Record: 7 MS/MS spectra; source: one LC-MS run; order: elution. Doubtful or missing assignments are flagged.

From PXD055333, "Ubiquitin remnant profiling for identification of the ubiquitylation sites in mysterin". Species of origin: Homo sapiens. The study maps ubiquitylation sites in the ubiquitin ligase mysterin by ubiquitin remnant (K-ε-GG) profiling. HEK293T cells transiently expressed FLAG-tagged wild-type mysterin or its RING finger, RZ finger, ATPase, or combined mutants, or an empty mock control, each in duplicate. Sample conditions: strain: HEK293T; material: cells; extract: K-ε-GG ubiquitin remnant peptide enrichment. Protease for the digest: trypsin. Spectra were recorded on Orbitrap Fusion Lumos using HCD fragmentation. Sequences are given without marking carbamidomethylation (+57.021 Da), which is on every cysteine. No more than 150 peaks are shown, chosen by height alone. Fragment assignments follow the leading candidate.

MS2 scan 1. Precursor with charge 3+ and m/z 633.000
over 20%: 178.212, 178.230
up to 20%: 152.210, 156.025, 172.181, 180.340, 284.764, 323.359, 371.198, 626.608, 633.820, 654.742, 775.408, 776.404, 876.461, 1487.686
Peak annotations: 775.408 (y6), 876.461 (y7 +T)
Candidates, best first:
1. ALK(+114.04)QYTTTTCVQLQK 60%

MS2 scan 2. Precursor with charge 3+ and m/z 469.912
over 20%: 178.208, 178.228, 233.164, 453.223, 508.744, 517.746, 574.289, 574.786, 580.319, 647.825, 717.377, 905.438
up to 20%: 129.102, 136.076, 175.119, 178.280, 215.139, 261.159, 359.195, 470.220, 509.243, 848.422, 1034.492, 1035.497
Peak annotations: 175.119 (y1 +R), 580.319 (y3 +YK(+114.04)), 717.377 (y4 +H), 359.195 (y4 2+), 848.422 (y5 +M), 905.438 (y6 +G), 453.223 (y6 2+), 1034.492 (y7 +E), 517.746 (y7 2+), 574.289 (y8 2+ +L), 647.825 (y9 2+ +F), 261.159 (b2 +LF), 508.744 (y7-H2O 2+), 233.164 (a2), 136.076 (imm(Y)), 509.243 (y7-H2O 2+ isotope), 574.786 (y8 2+ isotope), 1035.497 (y7 isotope)
Candidates, best first:
1. LFLEGMHYK(+114.04)R 99%
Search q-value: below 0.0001
Protein: Rab5 GDP/GTP exchange factor (RABGEF1, Q9UJ41)
Residues: 162-171

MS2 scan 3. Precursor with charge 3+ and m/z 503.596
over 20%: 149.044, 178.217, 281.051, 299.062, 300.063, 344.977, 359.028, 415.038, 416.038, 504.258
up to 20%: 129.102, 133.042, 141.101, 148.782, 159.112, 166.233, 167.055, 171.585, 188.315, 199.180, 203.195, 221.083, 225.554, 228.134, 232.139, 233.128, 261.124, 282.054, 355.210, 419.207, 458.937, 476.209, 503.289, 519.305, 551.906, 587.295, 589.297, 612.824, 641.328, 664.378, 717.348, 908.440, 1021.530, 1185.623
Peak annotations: 664.378 (y4), 908.440 (y6 +DE), 1021.530 (y7 +L), 641.328 (y9 2+ +PY), 228.134 (b2 +VQ), 129.102 (y1-H2O)
Candidates, best first:
1. VQPYLDEFQK(+114.04)K 85%
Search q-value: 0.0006
Protein: Apolipoprotein A-I (APOA1, P15497)
Residues: 120-130

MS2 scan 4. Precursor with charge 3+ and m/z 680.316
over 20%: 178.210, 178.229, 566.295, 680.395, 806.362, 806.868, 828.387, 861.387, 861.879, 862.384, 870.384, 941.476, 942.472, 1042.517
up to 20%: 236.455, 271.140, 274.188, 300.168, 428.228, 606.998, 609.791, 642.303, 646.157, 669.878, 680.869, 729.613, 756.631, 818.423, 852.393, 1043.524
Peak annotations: 274.188 (y2 +VR), 566.295 (y4 +YE), 828.387 (y6 +FD), 941.476 (y7 +L), 1042.517 (y8 +T), 806.362 (y13 2+), 870.384 (y14 2+ +Q), 300.168 (b2 +GK(+114.04)), 428.228 (b3 +Q), 861.387 (y14-H2O 2+), 806.868 (y13 2+ isotope), 942.472 (y7 isotope), 1043.524 (y8 isotope)
Candidates, best first:
1. GK(+114.04)QMEDGHTLFDYEVR 90%
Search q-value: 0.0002
Protein: E3 ubiquitin-protein ligase UHRF1 (UHRF1, Q96T88)
Residues: 49-64

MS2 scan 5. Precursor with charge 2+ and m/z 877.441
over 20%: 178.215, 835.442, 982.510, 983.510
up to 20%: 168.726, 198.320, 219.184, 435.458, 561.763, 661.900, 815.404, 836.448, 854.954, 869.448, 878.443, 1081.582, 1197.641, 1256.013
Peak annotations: 835.442 (y6), 982.510 (y7 +F), 1081.582 (y8 +V), 836.448 (y6 isotope), 983.510 (y7 isotope)
Candidates, best first:
1. LVTDEDVFPTK(+114.04)YGR 60%

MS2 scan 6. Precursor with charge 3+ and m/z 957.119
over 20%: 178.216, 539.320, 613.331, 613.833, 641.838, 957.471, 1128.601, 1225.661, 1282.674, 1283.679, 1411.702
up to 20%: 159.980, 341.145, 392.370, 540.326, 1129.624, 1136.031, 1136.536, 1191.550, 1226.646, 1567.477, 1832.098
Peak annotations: 539.320 (y5), 1128.601 (y9), 1225.661 (y10 +P), 613.331 (y10 2+), 1282.674 (y11 +G), 641.838 (y11 2+), 1411.702 (y12 +E), 341.145 (b3-H2O), 540.326 (y5 isotope), 613.833 (y10 2+ isotope), 1283.679 (y11 isotope)
Candidates, best first:
1. EQTLQGAEEDEDLEGPPSYK(+114.04)PPTPK 60%

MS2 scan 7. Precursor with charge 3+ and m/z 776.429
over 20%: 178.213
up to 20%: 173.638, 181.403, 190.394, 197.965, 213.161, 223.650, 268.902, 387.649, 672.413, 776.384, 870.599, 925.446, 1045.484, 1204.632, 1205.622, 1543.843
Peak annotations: 672.413 (y6), 1204.632 (y11), 213.161 (b2 +VI)
Candidates, best first:
1. VISTAK(+114.04)APGAIGPYSQAVLVDR 60%